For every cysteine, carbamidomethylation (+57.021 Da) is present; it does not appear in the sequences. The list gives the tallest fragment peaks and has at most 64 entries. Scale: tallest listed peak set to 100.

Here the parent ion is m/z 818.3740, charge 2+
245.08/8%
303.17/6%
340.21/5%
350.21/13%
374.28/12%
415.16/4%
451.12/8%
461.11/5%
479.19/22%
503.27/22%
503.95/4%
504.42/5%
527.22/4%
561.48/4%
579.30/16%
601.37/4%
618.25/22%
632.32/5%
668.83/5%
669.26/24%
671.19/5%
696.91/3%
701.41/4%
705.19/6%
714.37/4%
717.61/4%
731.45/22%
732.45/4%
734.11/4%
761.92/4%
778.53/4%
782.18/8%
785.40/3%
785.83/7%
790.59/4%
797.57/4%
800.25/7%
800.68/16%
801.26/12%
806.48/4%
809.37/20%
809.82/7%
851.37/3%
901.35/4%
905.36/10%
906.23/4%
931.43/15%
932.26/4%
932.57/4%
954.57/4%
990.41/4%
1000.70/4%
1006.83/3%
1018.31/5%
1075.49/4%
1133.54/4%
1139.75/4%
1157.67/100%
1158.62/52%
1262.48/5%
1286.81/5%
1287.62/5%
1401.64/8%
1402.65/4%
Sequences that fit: {"SFDEPELSLDEAQR": "high, 99%"}
Formula: C69H106N18O28
Calculated monoisotopic mass: 1634.7424 Da
From protein: UBA domain-containing protein (AB1Y20_004553, A0AB34IX26)
Residues: 341-354
Organism: Prymnesium parvum
Observed mass: 1634.733 Da
Residues whose order the peaks leave open: S1-F2, P5-E6, L7-S8, Q13-R14
Interpreted peaks: 1157.67: y10+; 1158.62: y10+ iso1; 479.19: b4+; 618.25: y5+; 731.45: y6+; 503.27: y4+; 809.37: precursor-H2O++; 579.30: y10++; 931.43: y8+; 350.21: b3+; 374.28: y3+; 905.36: b8+; 451.12: a4+; 1401.64: y12+; 705.19: b6+; 303.17: y2+; 1262.48: b11+; 461.11: b4-H2O+; 932.26: y8+ iso1; 1133.54: b10+; 906.23: b8+ iso1; 1402.65: y12+ iso1; 714.37: y6-NH3+; 732.45: y6+ iso1; 701.41: y12++

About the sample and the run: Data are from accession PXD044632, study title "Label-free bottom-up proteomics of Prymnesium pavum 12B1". Species of origin: Prymnesium parvum. Conditions of this sample: strain: 12B1; material: lyophilized cell pellet; extract: tryptic peptides (urea/SDS lysate). Peptides were produced with trypsin as the protease. Instrument: Orbitrap Fusion (fragmentation by CID). Fragment masses are of low resolution, good to about 0.5 m/z.